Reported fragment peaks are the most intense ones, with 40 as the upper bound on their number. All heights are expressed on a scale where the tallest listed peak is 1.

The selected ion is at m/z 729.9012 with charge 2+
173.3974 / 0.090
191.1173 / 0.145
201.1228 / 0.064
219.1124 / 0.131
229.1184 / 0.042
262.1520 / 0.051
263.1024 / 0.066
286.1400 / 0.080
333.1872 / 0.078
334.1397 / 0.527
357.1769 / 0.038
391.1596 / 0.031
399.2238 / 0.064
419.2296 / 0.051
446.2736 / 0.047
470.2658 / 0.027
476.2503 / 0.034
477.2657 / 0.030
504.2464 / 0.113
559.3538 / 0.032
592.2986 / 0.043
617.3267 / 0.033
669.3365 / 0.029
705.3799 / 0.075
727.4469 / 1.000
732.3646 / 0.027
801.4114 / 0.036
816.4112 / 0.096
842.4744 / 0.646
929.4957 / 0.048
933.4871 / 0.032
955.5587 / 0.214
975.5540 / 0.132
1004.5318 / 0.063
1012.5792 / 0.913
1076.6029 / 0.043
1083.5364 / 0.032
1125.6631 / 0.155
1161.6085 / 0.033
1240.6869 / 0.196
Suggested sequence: AFDLGIDPALIASR
Conf.: confident, 99%
Mods: none
Formula: C66H107N17O20
Calculated mass: 1457.7878 Da
Share of listed intensity explained: 83%
Bonds covered: 10 of 13
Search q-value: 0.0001
Protein: Ribonuclease D (rnd, A0A0D8FRB8)
Position in protein: 358-371
Taxon: Ferrimicrobium acidiphilum
Precursor neutral mass: 1457.788 Da
Residues the ladder does not order: A1-F2, P8-A9, S13-R14
Annotation:
a2	191.1173
internal-DL-CO	201.1228
b2	219.1124
internal-DL	229.1184
y2	262.1520
internal-FD	263.1024
internal-DLG	286.1400
y3	333.1872
b3	334.1397
internal-DLGI	399.2238
y4	446.2736
a5	476.2503
b5	504.2464
y5	559.3538
b6	617.3267
y7	727.4469
b7	732.3646
y8	842.4744
y9	955.5587
y10	1012.5792
y11	1125.6631
y12	1240.6869

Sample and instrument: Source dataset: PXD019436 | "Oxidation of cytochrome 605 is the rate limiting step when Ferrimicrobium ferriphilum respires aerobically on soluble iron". Organism of origin: Ferrimicrobium acidiphilum DSM 19497. Sample conditions: run type: fraction series; strain: DSM 19497; material: cells; fraction: basic reverse phase fraction 12. The protease used was trypsin. Spectra from Orbitrap Fusion, fragmentation method HCD.